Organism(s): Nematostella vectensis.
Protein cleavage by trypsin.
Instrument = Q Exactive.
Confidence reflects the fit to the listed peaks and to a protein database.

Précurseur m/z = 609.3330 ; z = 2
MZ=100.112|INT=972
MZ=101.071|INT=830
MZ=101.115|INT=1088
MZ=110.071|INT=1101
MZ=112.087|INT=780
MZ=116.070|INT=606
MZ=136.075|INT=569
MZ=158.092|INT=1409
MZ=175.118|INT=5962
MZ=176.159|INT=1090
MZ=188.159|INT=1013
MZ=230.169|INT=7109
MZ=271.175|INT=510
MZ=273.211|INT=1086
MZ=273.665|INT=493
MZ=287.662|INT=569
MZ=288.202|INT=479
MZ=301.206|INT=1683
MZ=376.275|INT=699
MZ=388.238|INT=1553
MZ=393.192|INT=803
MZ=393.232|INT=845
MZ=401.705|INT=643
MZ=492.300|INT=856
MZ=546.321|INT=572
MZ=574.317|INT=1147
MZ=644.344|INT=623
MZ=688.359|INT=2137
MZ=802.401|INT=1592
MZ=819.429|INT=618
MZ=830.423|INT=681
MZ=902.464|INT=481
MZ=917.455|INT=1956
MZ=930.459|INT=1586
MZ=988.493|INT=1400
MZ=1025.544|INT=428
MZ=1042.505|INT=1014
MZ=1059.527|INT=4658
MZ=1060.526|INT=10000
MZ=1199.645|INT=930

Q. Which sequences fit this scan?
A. [TMT6plex]-ASWNNQLR (high, 99%)

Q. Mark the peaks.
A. y1 (175.118), y2 (288.202), y5 (644.344), y6 (830.423), y7 (917.455), b1 (301.206), b2 (388.238), b3 (574.317), b4 (688.359), b5 (802.401), b6 (930.459), y1-NH3 (158.092), y2-NH3 (271.175), a1 (273.211), a3 (546.321), a6 (902.464), immonium Q (101.071), immonium R-NH3 (112.087), intact tag (230.169)

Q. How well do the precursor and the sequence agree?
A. That is an error of -0.1 ppm, since the calculated m/z is 609.3331.